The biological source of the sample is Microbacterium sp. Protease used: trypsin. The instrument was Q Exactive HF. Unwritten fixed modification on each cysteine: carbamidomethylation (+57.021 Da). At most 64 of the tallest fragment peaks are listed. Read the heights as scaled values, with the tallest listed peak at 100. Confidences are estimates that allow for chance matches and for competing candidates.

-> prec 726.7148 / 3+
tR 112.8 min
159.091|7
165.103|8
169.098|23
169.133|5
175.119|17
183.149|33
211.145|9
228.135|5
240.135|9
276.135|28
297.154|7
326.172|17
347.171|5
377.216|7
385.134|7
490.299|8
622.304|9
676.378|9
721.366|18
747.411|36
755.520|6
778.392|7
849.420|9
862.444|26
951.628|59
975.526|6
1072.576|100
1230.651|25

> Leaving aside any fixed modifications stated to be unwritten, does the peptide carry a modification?
No modification to report.

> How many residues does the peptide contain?
20 residues long.

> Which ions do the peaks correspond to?
y1 +R (175.119) | y3 +TT (377.216) | y4 +L (490.299) | y5 +W (676.378) | y6 +A (747.411) | y7 +D (862.444) | y8 +L (975.526) | y9 +P (1072.576) | y11 +SA (1230.651) | b2 +FQ (276.135) | b5 +QFA (622.304) | b6 +V (721.366) | b7 +G (778.392) | b8 +A (849.420) | internal-AP (169.098) | internal-PL-28 (183.149) | internal-PL (211.145) | internal-AVG (228.135) | internal-PLD (326.172) | internal-QFA (347.171) | immonium W (159.091)

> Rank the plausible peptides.
FQQFAVGAVSAPLDAWLTTR
Conf.: 99%

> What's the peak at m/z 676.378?
m/z 676.378 is assigned as y5, that is, the last 5 residues (WLTTR), charge 1+.

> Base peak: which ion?
Ion y9 is the peak at m/z 1072.576: the last 9 residues (PLDAWLTTR), charge 1+.

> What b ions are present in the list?
b2, b5, b6, b7 and b8.

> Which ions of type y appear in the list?
y1, y3, y4, y5, y6, y7, y8, y9 and y11.